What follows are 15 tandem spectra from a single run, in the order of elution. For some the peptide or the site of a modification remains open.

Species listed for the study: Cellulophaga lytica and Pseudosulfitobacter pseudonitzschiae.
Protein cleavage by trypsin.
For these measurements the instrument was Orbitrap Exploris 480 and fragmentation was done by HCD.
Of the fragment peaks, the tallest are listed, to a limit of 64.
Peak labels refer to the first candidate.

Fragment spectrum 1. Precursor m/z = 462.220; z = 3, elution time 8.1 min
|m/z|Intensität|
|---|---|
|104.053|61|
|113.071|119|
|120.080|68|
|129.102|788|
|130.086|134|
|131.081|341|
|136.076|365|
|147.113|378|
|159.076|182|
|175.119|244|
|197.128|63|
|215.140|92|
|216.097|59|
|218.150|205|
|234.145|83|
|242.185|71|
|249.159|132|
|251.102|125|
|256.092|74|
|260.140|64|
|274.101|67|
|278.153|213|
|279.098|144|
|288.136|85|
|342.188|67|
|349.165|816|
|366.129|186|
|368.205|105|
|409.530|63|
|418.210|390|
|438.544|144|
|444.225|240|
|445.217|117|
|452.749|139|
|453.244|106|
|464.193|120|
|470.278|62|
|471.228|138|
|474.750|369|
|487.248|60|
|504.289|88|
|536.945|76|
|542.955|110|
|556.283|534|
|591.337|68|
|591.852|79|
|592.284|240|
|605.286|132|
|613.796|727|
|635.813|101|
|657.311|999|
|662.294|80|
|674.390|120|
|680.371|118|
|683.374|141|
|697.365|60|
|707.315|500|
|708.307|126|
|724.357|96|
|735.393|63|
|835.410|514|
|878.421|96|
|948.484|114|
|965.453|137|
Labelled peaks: 657.31 y10^2+, 349.17 y2, 613.80 y9^2+, 556.28 y8^2+, 835.41 y6, 707.32 y5, 418.21 y6^2+, 474.75 y7^2+, 136.08 imm(Y), 131.08 a2, 175.12 y1, 592.28 y4, 366.13 internal-SDY, 159.08 b2, 279.10 internal-DY, 438.54 y10^3+, 605.29 y9-NH3^2+, 251.10 internal-DY-CO, 464.19 y3, 288.14 y4-NH3^2+, 256.09 b3-H2O, 242.19 internal-IK, 274.10 b3, 409.53 y9^3+, 487.25 internal-KDKD
Best hit: ASDYIKDKDC[+71.0371]R [0.90]

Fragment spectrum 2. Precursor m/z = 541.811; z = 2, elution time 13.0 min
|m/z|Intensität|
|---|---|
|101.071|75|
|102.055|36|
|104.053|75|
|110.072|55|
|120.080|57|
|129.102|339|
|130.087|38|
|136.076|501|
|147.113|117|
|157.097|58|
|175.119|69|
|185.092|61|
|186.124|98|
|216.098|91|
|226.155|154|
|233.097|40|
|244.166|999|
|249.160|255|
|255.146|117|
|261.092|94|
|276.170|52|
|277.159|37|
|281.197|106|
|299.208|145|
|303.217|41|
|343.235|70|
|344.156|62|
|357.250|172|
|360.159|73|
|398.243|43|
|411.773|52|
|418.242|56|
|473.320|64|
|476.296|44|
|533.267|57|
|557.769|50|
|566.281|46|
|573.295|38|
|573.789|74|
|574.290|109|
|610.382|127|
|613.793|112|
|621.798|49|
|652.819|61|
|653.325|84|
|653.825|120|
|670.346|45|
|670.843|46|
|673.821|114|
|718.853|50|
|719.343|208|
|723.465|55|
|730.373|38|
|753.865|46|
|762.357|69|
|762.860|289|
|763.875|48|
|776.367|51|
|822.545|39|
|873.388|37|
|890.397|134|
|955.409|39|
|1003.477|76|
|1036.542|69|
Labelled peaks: 610.38 y5, 261.09 b2, 104.05 imm(M), 360.16 b3, 175.12 y1, 473.32 y4, 723.47 y6, 110.07 imm(H), 411.77 y7^2+, 476.30 y8^2+, 233.10 a2, 822.55 y7, 102.06 imm(E)
Best hit: MEVIHKIGR [0.90]
Theoretical neutral mass: 1081.6066 Da
Matched intensity: 12%
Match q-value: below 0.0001

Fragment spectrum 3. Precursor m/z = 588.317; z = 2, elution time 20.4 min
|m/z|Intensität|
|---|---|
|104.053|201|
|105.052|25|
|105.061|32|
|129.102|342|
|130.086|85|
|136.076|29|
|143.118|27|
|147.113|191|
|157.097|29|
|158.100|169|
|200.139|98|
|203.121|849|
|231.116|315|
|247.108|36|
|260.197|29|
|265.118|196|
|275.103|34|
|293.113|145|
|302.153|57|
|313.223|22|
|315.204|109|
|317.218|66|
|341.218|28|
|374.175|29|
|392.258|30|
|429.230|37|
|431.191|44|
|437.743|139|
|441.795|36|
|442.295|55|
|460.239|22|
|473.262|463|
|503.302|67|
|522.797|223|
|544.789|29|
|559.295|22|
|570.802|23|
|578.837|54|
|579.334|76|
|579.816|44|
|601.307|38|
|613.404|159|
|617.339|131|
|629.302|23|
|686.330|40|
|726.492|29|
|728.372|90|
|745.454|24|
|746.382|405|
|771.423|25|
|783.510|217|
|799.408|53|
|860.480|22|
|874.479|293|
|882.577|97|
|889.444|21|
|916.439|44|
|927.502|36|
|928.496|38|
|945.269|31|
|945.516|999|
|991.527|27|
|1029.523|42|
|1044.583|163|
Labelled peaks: 945.52 y8, 203.12 a2, 473.26 y8^2+, 746.38 y6, 129.10 y1-H2O, 231.12 b2, 874.48 y7, 522.80 y9^2+, 104.05 imm(M), 147.11 y1, 1044.58 y9, 437.74 y7^2+, 617.34 y5, 200.14 internal-AK, 728.37 y6-H2O, 130.09 y1-NH3, 503.30 y4, 317.22 y3, 302.15 b3, 916.44 b8, 1029.52 b9, 928.50 y8-NH3, 429.23 y7-NH3^2+, 927.50 y8-H2O, 260.20 y2, 559.30 b5
Best hit: MVAKENWGLK [0.99]
Theoretical neutral mass: 1174.6169 Da
Matched intensity: 72%
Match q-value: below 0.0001

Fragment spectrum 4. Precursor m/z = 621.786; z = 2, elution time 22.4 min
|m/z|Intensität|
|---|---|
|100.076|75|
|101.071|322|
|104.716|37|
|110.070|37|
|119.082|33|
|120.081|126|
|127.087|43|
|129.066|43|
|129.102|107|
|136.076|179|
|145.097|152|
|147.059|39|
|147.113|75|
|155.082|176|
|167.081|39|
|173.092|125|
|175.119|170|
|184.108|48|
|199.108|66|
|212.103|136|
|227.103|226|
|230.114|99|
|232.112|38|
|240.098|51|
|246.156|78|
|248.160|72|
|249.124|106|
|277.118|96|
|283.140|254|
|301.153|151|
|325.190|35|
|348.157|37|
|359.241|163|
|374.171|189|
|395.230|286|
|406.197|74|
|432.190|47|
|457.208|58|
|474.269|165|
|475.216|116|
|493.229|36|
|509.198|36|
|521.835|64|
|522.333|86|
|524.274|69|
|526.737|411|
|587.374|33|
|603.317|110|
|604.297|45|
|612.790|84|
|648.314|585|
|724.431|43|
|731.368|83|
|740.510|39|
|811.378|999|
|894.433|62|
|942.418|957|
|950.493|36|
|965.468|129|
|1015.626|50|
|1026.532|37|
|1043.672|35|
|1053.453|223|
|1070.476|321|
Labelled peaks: 811.38 y6, 942.42 y7, 648.31 y5, 526.74 y8-H2O^2+, 101.07 imm(Q), 1070.48 y8, 283.14 b3-H2O, 1053.45 y8-NH3, 136.08 imm(Y), 155.08 b2-H2O, 175.12 y1, 474.27 y4, 359.24 y3, 145.10 a2, 301.15 b3, 212.10 internal-TQ-H2O, 173.09 b2, 230.11 internal-TQ, 246.16 y2, 406.20 y6^2+, 432.19 b4
Best hit: ATQMYC[+71.0371]DLAR [0.90]

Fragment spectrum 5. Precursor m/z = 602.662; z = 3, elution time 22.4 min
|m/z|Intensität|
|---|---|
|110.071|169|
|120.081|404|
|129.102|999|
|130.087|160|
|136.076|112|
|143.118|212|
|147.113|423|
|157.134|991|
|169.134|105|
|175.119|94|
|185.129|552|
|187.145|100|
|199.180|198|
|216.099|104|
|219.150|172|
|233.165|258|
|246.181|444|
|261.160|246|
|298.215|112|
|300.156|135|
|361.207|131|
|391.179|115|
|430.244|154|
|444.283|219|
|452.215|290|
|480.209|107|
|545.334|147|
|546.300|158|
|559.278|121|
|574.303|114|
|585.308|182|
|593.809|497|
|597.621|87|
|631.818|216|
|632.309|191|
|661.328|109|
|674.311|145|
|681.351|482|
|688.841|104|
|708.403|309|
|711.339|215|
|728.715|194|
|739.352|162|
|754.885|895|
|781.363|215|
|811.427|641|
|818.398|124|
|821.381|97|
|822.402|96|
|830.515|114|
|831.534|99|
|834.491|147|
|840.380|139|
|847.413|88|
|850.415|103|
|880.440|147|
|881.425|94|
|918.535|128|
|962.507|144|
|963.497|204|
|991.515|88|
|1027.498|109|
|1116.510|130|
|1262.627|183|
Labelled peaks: 129.10 y1-H2O, 157.13 a2, 754.89 y13^2+, 811.43 y14^2+, 185.13 b2, 681.35 y12^2+, 246.18 y2, 147.11 y1, 120.08 imm(F), 233.17 internal-IF-CO, 261.16 internal-IF, 631.82 y11^2+, 1262.63 y11, 130.09 y1-NH3, 361.21 y3, 574.30 y10^2+, 830.52 y7, 298.22 b3
Best hit: AIIFVDDSDKNVKDVK [0.99]
Theoretical neutral mass: 1804.9571 Da
Matched intensity: 51%
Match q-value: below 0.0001

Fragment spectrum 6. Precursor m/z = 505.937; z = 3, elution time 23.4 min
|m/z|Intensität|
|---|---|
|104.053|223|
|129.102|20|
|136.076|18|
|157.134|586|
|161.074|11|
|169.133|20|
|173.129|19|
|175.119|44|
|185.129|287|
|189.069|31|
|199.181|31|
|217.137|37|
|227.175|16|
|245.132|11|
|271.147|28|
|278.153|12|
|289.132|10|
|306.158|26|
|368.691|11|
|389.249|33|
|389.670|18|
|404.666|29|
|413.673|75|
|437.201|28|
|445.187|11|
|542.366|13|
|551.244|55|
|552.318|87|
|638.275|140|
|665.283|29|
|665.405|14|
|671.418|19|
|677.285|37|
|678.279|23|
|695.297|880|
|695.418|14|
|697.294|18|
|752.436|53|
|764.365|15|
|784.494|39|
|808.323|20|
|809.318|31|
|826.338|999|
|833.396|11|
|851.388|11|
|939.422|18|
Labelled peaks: 552.32 y4, 752.44 y6, 175.12 y1, 389.25 y3, 136.08 imm(Y), 764.37 b7, 665.41 y5, 833.40 b8-H2O, 851.39 b8
Best hit: VNHQEGVSLYTIR [0.90]
Theoretical neutral mass: 1514.7841 Da
Matched intensity: 7%
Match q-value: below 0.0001
Another precursor seems to contribute: ALMGSNMMR (2+, m/z 505.73): 185.13 b2, 306.16 y2, 437.20 y3, 551.24 y4, 638.28 y5, 695.30 y6, 826.34 y7, 939.42 y8

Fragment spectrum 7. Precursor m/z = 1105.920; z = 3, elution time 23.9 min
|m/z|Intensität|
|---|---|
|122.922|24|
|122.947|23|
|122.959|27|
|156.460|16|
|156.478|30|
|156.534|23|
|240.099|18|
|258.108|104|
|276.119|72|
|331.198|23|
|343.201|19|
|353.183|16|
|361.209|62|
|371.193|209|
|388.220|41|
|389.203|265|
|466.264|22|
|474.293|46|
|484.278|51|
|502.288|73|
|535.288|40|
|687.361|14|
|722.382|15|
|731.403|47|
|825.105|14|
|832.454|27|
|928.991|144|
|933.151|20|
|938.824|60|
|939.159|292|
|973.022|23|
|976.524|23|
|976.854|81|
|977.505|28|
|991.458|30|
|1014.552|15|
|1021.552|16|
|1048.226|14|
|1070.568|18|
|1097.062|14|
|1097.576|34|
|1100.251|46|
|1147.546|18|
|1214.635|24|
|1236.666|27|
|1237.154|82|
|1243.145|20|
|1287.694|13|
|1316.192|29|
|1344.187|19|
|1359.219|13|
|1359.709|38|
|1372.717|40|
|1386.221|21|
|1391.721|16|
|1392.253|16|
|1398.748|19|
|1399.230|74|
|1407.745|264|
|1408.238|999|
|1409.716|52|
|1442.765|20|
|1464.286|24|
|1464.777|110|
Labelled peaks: 389.20 b4, 1407.75 y27^2+, 371.19 b4-H2O, 1464.78 b28^2+, 258.11 b3-H2O, 1399.23 y27-NH3^2+, 502.29 b5, 276.12 b3, 361.21 a4, 484.28 b5-H2O, 731.40 y7, 1100.25 precursor-NH3^3+, 474.29 a5, 388.22 y4, 535.29 y5, 1372.72 y13, 1359.71 y26^2+ M+1, 1236.67 y23^2+, 832.45 y8, 1464.29 y28^2+, 331.20 y3, 343.20 internal-QTL, 1398.75 y27-H2O^2+, 1147.55 y11, 1359.22 y26^2+
Best hit: SSTIIPSGTPVHRPNGQTLPKGEETPVFGPSK [0.90]
Theoretical neutral mass: 3314.7259 Da
Matched intensity: 43%
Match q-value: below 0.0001

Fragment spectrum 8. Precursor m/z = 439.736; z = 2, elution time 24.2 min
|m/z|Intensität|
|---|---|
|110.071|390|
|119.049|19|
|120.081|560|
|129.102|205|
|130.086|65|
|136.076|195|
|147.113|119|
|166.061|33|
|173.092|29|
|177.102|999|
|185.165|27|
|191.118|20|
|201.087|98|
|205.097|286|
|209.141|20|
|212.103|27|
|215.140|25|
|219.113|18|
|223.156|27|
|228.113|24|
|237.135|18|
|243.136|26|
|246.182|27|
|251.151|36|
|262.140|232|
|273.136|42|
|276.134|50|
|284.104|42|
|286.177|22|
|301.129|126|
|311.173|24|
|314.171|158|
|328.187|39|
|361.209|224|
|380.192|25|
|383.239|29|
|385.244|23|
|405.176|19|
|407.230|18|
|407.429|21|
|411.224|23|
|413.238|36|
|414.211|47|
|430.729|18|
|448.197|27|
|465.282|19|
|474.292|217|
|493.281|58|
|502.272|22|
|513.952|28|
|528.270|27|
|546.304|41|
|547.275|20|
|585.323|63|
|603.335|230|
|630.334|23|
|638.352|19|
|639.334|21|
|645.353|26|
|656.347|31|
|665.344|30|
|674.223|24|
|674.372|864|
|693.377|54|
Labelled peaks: 177.10 a2, 674.37 y6, 120.08 imm(F), 205.10 b2, 262.14 y2, 603.34 y5, 361.21 y3, 474.29 y4, 129.10 y1-H2O, 314.17 internal-AEI, 147.11 y1, 201.09 internal-AE, 130.09 y1-NH3, 585.32 y5-H2O, 276.13 b3, 328.19 internal-IVD, 413.24 internal-AEIV, 173.09 internal-AE-CO, 243.14 internal-EI, 215.14 internal-EI-CO, 411.22 y7^2+, 191.12 internal-FA-CO, 405.18 b4, 219.11 internal-FA, 430.73 precursor-H2O^2+
Best hit: GFAEIVDK [0.99]
Theoretical neutral mass: 877.4545 Da
Matched intensity: 73%
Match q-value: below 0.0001

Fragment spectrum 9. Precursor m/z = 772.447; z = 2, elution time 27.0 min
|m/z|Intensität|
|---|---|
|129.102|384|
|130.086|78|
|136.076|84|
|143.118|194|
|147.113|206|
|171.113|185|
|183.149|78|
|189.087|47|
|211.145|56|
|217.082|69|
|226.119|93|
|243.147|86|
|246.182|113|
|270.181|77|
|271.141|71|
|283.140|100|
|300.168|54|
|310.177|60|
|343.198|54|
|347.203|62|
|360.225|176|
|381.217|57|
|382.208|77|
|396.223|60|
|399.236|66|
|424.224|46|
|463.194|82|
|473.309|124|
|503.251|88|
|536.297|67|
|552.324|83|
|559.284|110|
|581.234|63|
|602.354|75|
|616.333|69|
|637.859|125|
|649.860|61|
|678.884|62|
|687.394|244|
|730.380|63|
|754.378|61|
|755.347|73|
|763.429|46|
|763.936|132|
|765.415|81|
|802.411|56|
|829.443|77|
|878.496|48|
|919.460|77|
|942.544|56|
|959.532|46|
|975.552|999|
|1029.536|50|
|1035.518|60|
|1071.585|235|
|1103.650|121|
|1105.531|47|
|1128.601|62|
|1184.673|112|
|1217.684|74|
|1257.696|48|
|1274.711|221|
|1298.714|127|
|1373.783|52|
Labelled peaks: 975.55 y8, 129.10 y1-H2O, 687.39 y12^2+, 1071.59 b10, 1274.71 y11, 147.11 y1, 143.12 a2, 171.11 b2, 360.23 y3, 763.94 precursor-NH3^2+, 1298.71 b12, 637.86 y11^2+, 473.31 y4, 1103.65 y9, 246.18 y2, 1184.67 b11, 503.25 internal-PLYE, 243.15 internal-NK, 136.08 imm(Y), 552.32 y9^2+, 765.42 y6, 183.15 internal-PL-CO, 130.09 y1-NH3, 270.18 b3, 602.35 y5, 1217.68 y10, 271.14 internal-VGN, 616.33 internal-PLYEI, 536.30 b10^2+, 399.24 internal-VGNK, 730.38 internal-PLYEIN, 678.88 y12-NH3^2+, 649.86 b12^2+, 211.15 internal-PL, 942.54 b9, 343.20 y3-NH3, 300.17 internal-GNK, 1373.78 y12, 1257.70 y11-NH3, 878.50 y7, 424.22 b5-NH3
Best hit: GIVGNKPLYEINVK [0.99]
Theoretical neutral mass: 1542.8770 Da
Matched intensity: 78%
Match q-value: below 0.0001

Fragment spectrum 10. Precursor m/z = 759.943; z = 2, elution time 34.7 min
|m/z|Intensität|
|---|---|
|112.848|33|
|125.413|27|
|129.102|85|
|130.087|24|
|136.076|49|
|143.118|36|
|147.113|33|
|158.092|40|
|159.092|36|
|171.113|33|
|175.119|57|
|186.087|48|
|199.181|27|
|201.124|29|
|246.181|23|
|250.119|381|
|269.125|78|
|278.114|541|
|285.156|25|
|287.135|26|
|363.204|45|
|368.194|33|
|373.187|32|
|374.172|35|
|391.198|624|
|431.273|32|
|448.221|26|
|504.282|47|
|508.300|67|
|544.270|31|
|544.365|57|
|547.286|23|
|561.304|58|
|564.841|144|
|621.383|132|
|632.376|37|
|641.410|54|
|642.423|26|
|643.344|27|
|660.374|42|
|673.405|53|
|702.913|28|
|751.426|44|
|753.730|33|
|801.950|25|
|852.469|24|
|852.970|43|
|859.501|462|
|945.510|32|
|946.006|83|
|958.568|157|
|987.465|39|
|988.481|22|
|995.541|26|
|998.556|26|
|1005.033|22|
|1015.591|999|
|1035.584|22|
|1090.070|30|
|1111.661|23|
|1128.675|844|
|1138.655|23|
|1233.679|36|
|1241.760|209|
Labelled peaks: 1015.59 y9, 1128.68 y10, 391.20 b3, 278.11 b2, 859.50 y7, 250.12 a2, 1241.76 y11, 958.57 y8, 564.84 y10^2+, 621.38 y11^2+, 508.30 y9^2+, 561.30 b5, 175.12 y1, 673.41 y5, 136.08 imm(Y), 504.28 b4, 363.20 a3, 751.43 precursor-NH3^2+, 660.37 b6, 158.09 y1-NH3, 632.38 a6, 143.12 internal-LG-CO, 374.17 b3-NH3, 171.11 internal-LG, 431.27 y3, 373.19 b3-H2O, 702.91 y12^2+, 643.34 b6-NH3, 998.56 y9-NH3
Best hit: NYILGVVSEIQKR [0.90]
Theoretical neutral mass: 1517.8566 Da
Matched intensity: 81%
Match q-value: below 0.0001

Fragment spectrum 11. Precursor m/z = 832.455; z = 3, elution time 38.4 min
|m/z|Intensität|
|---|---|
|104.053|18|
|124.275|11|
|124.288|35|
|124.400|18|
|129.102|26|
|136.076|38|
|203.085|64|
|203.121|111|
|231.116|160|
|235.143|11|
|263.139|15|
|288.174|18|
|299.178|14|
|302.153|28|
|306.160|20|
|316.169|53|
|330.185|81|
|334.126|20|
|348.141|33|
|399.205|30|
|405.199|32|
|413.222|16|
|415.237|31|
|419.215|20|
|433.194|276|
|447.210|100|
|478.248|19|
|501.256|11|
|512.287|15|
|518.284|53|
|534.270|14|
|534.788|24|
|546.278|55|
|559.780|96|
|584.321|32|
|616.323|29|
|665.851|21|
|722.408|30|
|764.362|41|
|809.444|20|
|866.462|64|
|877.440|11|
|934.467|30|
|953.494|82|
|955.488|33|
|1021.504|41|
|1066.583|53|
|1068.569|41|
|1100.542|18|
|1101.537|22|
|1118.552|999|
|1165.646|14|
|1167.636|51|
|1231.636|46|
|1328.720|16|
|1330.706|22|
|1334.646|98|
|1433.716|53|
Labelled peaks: 953.49 y9, 866.46 y8, 1066.58 y10, 1167.64 b11, 1068.57 b10, 136.08 imm(Y), 955.49 b9, 584.32 b11^2+, 722.41 y6, 129.10 y1-H2O, 534.79 b10^2+, 1330.71 b12, 665.85 b12^2+, 809.44 y7, 478.25 b9^2+, 1328.72 y12, 1165.65 y11
Best hit: KPISTNANELVYVLSGSPTYTLK [0.90]
Theoretical neutral mass: 2494.3319 Da
Matched intensity: 17%
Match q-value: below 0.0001

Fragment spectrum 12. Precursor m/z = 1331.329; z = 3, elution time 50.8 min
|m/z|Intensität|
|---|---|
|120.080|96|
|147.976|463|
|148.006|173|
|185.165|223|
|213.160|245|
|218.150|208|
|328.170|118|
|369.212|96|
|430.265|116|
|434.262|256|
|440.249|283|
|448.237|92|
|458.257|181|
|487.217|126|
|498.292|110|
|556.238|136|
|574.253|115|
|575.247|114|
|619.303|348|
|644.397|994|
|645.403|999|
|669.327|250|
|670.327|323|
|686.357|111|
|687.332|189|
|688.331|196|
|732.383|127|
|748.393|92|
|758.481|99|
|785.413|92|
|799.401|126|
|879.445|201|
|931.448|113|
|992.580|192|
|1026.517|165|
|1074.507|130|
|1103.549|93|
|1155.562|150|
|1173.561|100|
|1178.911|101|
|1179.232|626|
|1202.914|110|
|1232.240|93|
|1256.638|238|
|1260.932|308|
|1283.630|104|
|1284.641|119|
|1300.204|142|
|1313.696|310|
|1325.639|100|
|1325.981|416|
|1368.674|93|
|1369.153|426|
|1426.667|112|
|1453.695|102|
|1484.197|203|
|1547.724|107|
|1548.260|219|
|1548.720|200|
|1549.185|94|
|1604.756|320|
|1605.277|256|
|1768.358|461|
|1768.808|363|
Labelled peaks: 1325.98 precursor-NH3^3+ M+1, 619.30 y6, 440.25 b5-H2O, 213.16 b2, 1256.64 b12, 185.17 a2, 1548.26 b28-H2O^2+, 218.15 y2, 879.45 y8, 1548.72 b28-NH3^2+, 458.26 b5, 1026.52 y9, 1155.56 y10, 732.38 y7, 1284.64 y11 M+1, 430.27 a5, 686.36 b7, 1547.72 y27^2+, 1283.63 y11, 1325.64 precursor-NH3^3+, 120.08 imm(F), 369.21 b4-H2O, 1368.67 y24^2+, 448.24 y4, 785.41 b8
Best hit: IVSSAPMVIKDDPTLMFTNAGMNQFKEFFLGNTEAK [0.90]
Theoretical neutral mass: 3990.9570 Da
Matched intensity: 31%
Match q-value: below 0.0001

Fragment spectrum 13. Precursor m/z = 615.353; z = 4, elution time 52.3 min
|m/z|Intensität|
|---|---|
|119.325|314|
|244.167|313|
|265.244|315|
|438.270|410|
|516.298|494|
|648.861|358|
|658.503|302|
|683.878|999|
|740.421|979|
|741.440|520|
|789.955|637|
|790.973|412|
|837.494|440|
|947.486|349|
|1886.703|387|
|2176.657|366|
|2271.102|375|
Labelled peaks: 683.88 y12^2+, 740.42 y13^2+, 789.96 y14^2+, 837.49 y7, 438.27 b4, 244.17 y2
Best hit: NPLINSGALVIADMLVTHLKNPK [0.90]
Theoretical neutral mass: 2457.3778 Da
Matched intensity: 47%
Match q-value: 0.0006

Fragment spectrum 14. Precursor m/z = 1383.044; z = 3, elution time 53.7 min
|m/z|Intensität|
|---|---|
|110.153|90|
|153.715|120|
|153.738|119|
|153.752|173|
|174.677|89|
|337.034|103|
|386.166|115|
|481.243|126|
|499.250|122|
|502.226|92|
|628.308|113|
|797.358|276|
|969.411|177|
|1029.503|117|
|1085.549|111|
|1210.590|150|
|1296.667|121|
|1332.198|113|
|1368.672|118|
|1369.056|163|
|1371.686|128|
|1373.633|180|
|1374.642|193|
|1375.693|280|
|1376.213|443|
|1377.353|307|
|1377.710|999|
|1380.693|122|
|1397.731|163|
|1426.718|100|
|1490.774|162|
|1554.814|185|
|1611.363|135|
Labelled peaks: 1377.35 precursor-NH3^3+, 1375.69 y25^2+, 797.36 y6, 1374.64 y12 M+1, 1373.63 y12, 969.41 y8, 1397.73 b13, 481.24 b5-H2O, 1380.69 b13-NH3, 499.25 b5, 1296.67 b12, 386.17 b4, 1085.55 y19^2+
Best hit: EGAQILEDALKQTPGNQALLSQLKNIYGALGDTENFMR [0.60]

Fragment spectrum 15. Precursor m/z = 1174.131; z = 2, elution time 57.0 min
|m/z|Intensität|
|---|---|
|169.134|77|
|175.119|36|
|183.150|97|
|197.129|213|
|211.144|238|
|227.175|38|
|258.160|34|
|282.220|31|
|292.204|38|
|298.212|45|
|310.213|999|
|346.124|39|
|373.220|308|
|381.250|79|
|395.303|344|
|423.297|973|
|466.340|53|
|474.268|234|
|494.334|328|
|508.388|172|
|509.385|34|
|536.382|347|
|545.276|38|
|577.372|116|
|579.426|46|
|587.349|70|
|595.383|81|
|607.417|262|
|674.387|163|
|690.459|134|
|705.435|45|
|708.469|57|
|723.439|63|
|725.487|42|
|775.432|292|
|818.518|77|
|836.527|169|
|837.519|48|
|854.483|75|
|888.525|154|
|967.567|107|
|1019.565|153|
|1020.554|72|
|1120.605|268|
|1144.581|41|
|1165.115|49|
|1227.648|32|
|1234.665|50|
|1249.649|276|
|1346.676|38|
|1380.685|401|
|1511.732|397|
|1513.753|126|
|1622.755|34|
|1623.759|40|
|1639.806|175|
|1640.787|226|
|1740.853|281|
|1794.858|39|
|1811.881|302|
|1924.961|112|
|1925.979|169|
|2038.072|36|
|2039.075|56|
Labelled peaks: 310.21 b3, 423.30 b4, 1380.69 y12, 1511.73 y13, 536.38 b5, 395.30 a4, 494.33 internal-PVIIA, 373.22 y3, 1811.88 y16, 775.43 y7, 1740.85 y15, 1249.65 y11, 1120.61 y10, 607.42 b6, 211.14 b2, 474.27 y4, 197.13 internal-PV, 1639.81 y14, 508.39 a5, 836.53 b8, 1925.98 y17 M+1, 674.39 y6, 888.53 y8, 1019.57 y9, 690.46 b7-H2O, 1924.96 y17, 967.57 b9, 183.15 a2, 595.38 internal-PVIIAT, 818.52 b8-H2O, 169.13 internal-PV-CO, 587.35 y5, 708.47 b7, 1165.12 precursor-H2O^2+, 579.43 a6, 298.21 internal-IIA, 1623.76 y14-NH3 M+1, 1794.86 y16-NH3, 227.18 internal-II, 292.20 b3-H2O, 175.12 y1, 258.16 y2-H2O, 1622.76 y14-NH3, 1227.65 b11, 282.22 a3
Best hit: IPVIIATQMMETMITSLTPTR [0.99]
Theoretical neutral mass: 2346.2361 Da
Matched intensity: 87%
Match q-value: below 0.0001